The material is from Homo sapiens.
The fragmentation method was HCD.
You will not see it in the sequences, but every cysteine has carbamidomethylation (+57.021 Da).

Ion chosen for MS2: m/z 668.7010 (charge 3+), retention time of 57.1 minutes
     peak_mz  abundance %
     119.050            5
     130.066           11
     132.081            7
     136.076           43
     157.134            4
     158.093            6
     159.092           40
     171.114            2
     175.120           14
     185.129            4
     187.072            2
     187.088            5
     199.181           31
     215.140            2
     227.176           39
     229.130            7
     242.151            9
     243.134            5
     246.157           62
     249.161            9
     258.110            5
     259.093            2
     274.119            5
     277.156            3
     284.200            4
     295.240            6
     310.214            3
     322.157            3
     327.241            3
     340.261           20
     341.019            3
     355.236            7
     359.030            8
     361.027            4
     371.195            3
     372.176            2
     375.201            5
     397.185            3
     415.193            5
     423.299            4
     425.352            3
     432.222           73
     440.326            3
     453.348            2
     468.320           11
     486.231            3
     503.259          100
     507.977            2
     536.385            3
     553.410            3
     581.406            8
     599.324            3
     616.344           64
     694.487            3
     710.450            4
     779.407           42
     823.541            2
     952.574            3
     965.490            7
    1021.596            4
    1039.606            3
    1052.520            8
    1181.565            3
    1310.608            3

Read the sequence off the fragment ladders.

For precursor m/z 668.7010 and charge 3+: neutral mass 2003.081 Da.

Stepping through the y ions from the C-terminus, beginning from water plus a proton (19.018):
y1 175.120: +156.102 = R
y2 246.157: +71.037 = A
y3 375.201: +129.044 = E
y4 432.222: +57.021 = G
y5 503.259: +71.037 = A
y6 616.344: +113.085 = L/I
y7 779.407: +163.063 = Y
y8 965.490: +186.083 = W
y9 1052.520: +87.030 = S
y10 1181.565: +129.045 = E
y11 1310.608: +129.043 = E
Subtract the last y ion from the whole peptide (MH+): 693.48 = a gap of unknown composition

Stepping through the b ions from the N-terminus, beginning from a proton (1.007):
b2 227.176: +226.169 = maybe L/I + L/I
b3 340.261: +113.085 = L/I
b4 453.348: +113.087 = L/I
b ion 581.406: +128.058 = maybe Q, or A + G; order not shown
b ion 694.487: +113.081 = L/I
b ion 952.574: +258.087 = maybe E + E
b ion 1039.606: +87.032 = S

So far the sequence reads <gap 226.169>LL<gap 128.058>LEESWYLAGEAR, with masses in place of the unread parts. Read L as L or I.

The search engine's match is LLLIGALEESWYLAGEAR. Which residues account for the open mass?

The gap of 226.169 is LL, calculated 226.168.
The gap of 128.058 is GA, calculated 128.059.
Whole peptide: calculated 2003.073 Da, measured 2003.081.

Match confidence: firm
What each peak is: {"136.076": "imm(Y)", "157.134": "AL-28 internal", "158.093": "y1-17", "159.092": "imm(W)", "171.114": "IG internal", "175.120": "y1", "185.129": "AL internal", "187.072": "GE internal", "199.181": "a2", "215.140": "LE-28 internal", "227.176": "b2", "229.130": "y2-17", "242.151": "IGA internal", "243.134": "LE internal", "246.157": "y2", "249.161": "YL-28 internal", "258.110": "AGE internal", "259.093": "EE internal", "274.119": "SW internal", "277.156": "YL internal", "284.200": "LIG internal", "340.261": "b3", "355.236": "LIGA internal", "371.195": "GALE internal", "372.176": "LEE internal", "375.201": "y3", "415.193": "y4-17", "425.352": "a4", "432.222": "y4", "453.348": "b4", "486.231": "y5-17", "503.259": "y5", "553.410": "a6", "581.406": "b6", "616.344": "y6", "694.487": "b7", "779.407": "y7", "952.574": "b9", "965.490": "y8", "1021.596": "b10-18", "1039.606": "b10", "1052.520": "y9", "1181.565": "y10", "1310.608": "y11"}